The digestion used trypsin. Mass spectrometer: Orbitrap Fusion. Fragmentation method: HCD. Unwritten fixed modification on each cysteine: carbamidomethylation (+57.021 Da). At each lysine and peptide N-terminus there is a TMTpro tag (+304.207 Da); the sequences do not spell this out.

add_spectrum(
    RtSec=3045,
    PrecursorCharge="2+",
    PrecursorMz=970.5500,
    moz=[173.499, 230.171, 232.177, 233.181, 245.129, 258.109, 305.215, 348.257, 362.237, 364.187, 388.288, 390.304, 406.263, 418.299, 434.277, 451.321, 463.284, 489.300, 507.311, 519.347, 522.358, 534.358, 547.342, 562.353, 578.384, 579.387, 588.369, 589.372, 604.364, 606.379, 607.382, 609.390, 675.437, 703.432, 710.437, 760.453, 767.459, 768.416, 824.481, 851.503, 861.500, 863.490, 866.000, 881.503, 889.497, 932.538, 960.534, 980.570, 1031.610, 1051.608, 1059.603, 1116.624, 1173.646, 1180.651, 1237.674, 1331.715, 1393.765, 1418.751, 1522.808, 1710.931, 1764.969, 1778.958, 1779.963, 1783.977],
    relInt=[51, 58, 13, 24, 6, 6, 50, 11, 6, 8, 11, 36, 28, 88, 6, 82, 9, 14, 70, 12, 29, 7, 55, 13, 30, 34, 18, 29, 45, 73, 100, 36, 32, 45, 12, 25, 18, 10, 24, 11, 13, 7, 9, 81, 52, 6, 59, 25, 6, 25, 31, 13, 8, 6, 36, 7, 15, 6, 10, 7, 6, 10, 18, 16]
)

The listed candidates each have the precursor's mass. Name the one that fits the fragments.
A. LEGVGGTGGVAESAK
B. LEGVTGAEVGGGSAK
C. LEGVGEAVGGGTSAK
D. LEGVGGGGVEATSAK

C, which is LEGVGEAVGGGTSAK. The b and y ion matches total 14 for A, 14 for B, 25 for C and 15 for D.

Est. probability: 0.99
Peak annotations: int(GEA) (258.109) | cleaved tag (305.215) | a1 (390.304) | b1 (418.299) | y1 (451.321) | a2 (519.347) | y2 (522.358) | b2 (547.342) | b3 (604.364) | y3 (609.390) | a4 (675.437) | b4 (703.432) | y4 (710.437) | b5 (760.453) | y5 (767.459) | y6 (824.481) | a6 (861.500) | y7-H2O (863.490) | y7 (881.503) | b6 (889.497) | a7 (932.538) | b7 (960.534) | y8 (980.570) | a8 (1031.610) | y9 (1051.608) | b8 (1059.603) | b9 (1116.624) | b10 (1173.646) | y10 (1180.651) | y11 (1237.674) | b12 (1331.715) | y13 (1393.765) | b13 (1418.751) | y14 (1522.808)